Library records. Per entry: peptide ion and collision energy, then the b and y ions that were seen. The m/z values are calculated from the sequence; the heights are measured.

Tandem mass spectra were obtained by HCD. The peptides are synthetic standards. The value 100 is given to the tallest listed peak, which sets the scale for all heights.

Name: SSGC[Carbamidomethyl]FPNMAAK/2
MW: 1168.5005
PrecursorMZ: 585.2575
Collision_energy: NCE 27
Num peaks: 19
147.113 6 y(1)
175.071 14 b(2)
218.150 6 y(2)
232.093 1 b(3)
289.187 7 y(3)
389.699 2 y(7)(2+)
392.123 13 b(4)
469.715 8 y(8)(2+)
498.225 4 y(9)(2+)
534.270 5 y(5)
539.192 4 b(5)
541.742 3 y(10)(2+)
631.323 100 y(6)
778.392 62 y(7)
881.328 2 b(8)
938.422 11 y(8)
952.365 1 b(9)
995.444 33 y(9)
1082.476 1 y(10)

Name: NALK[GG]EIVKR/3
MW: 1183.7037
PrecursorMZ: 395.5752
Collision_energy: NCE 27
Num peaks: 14
175.119 14 y(1)
186.087 16 b(2)
258.187 5 y(4)(2+)
299.171 3 b(3)
303.214 14 y(2)
322.708 6 y(5)(2+)
402.282 18 y(3)
443.777 50 y(6)(2+)
500.319 100 y(7)(2+)
505.803 6 b(8)(2+)
515.366 18 y(4)
535.838 75 y(8)(2+)
644.409 40 y(5)
886.547 9 y(6)

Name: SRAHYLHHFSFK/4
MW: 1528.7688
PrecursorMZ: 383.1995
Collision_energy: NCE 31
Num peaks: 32
147.113 55 y(1)
226.622 30 b(4)(2+)
244.140 19 b(2)
264.644 3 y(4)(2+)
289.152 2 b(7)(3+)
294.181 30 y(2)
308.154 24 b(5)(2+)
315.178 12 b(3)
333.174 41 y(5)(2+)
334.839 9 b(8)(3+)
360.187 2 y(8)(3+)
364.696 9 b(6)(2+)
381.213 51 y(3)
383.862 5 b(9)(3+)
401.703 35 y(6)(2+)
405.873 2 y(9)(3+)
412.872 18 b(10)(3+)
429.552 1 y(10)(3+)
433.225 39 b(7)(2+)
452.236 100 b(4)
458.245 12 y(7)(2+)
461.895 1 b(11)(3+)
501.754 38 b(8)(2+)
528.282 43 y(4)
539.777 7 y(8)(2+)
575.289 6 b(9)(2+)
615.300 34 b(5)
618.805 7 b(10)(2+)
665.341 22 y(5)
728.384 75 b(6)
802.399 7 y(6)
865.443 43 b(7)

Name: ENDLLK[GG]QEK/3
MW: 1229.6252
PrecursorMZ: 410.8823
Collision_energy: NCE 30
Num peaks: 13
147.113 75 y(1)
244.093 8 b(2)
276.155 47 y(2)
323.680 32 y(4)(2+)
359.120 32 b(3)
380.222 61 y(5)(2+)
404.214 77 y(3)
436.764 9 y(6)(2+)
472.204 12 b(4)
494.277 8 y(7)(2+)
646.352 100 y(4)
759.436 41 y(5)
872.520 6 y(6)

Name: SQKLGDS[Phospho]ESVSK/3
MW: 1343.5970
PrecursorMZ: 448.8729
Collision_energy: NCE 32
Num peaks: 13
147.113 61 y(1)
210.626 4 y(4)(2+)
216.098 38 b(2)
234.145 100 y(2)
333.213 25 y(3)
420.245 64 y(4)
457.277 7 b(4)
549.288 13 y(5)
556.237 5 b(10)(2+)
565.260 28 y(10)(2+)
716.286 6 y(6)
888.335 19 y(8)
1001.419 7 y(9)

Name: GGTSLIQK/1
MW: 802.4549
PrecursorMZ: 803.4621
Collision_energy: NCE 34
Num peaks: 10
147.113 14 y(1)
216.098 12 b(3)
275.171 74 y(2)
303.130 29 b(4)
416.214 100 b(5)
529.298 27 b(6)
588.372 14 y(5)
657.357 5 b(7)
689.419 7 y(6)
746.441 3 y(7)

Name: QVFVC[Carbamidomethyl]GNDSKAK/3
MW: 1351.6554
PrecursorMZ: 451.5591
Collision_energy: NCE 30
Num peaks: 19
147.113 22 y(1)
217.142 4 y(4)(2+)
218.150 15 y(2)
228.134 12 b(2)
331.677 4 y(6)(2+)
346.245 4 y(3)
360.188 14 y(7)(2+)
375.203 7 b(3)
433.277 22 y(4)
440.203 100 y(8)(2+)
474.271 4 b(4)
489.737 25 y(9)(2+)
548.304 25 y(5)
563.271 12 y(10)(2+)
568.264 3 b(10)(2+)
662.347 18 y(6)
719.368 50 y(7)
879.399 56 y(8)
978.467 3 y(9)

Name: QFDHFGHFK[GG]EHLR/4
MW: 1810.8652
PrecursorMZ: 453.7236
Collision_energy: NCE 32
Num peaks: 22
175.119 64 y(1)
213.135 19 y(3)(2+)
277.656 3 y(4)(2+)
288.203 69 y(2)
360.861 40 y(7)(3+)
379.869 12 y(8)(3+)
398.725 22 y(5)(2+)
425.262 68 y(3)
428.891 22 y(9)(3+)
472.259 74 y(6)(2+)
474.578 62 y(10)(3+)
508.722 5 b(8)(2+)
512.920 33 y(11)(3+)
540.789 71 y(7)(2+)
554.305 100 y(4)
561.943 13 y(12)(3+)
569.299 65 y(8)(2+)
642.833 65 y(9)(2+)
711.363 14 y(10)(2+)
796.442 50 y(5)
943.511 48 y(6)
1137.591 4 y(8)

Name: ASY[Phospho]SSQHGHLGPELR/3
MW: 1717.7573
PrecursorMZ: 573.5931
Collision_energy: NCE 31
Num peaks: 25
159.076 24 b(2)
175.119 13 y(1)
257.653 2 y(4)(2+)
288.203 38 y(2)
402.106 9 b(3)
411.235 9 y(7)(2+)
439.746 17 y(8)(2+)
489.138 4 b(4)
508.275 31 y(9)(2+)
514.298 19 y(4)
518.188 26 b(9)(2+)
571.320 69 y(5)
574.730 3 b(10)(2+)
603.240 9 b(11)(2+)
615.821 33 y(11)(2+)
659.337 81 y(12)(2+)
684.404 44 y(6)
716.288 11 b(13)(2+)
772.830 8 b(14)(2+)
780.851 100 y(13)(2+)
821.463 16 y(7)
824.367 53 y(14)(2+)
878.484 24 y(8)
898.309 3 b(8)
1015.543 4 y(9)

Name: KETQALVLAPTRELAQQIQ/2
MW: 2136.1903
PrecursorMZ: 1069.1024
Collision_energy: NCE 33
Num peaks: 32
147.076 34 y(1)
258.145 20 b(2)
260.160 25 y(2)
359.193 16 b(3)
388.219 9 y(3)
487.251 13 b(4)
516.278 6 y(4)
558.288 32 b(5)
587.315 4 y(5)
671.372 53 b(6)
700.399 2 y(6)
719.407 2 b(13)(2+)
770.441 67 b(7)
775.949 6 b(14)(2+)
811.467 7 b(15)(2+)
875.497 17 b(16)(2+)
883.525 40 b(8)
890.010 2 y(16)(2+)
939.526 51 b(17)(2+)
940.534 15 y(17)(2+)
954.562 36 b(9)
985.543 4 y(8)
996.068 40 b(18)(2+)
1005.055 3 y(18)(2+)
1051.615 3 b(10)
1086.590 4 y(9)
1183.643 100 y(10)
1254.680 66 y(11)
1308.763 2 b(12)
1367.764 58 y(12)
1466.833 20 y(13)
1579.917 4 y(14)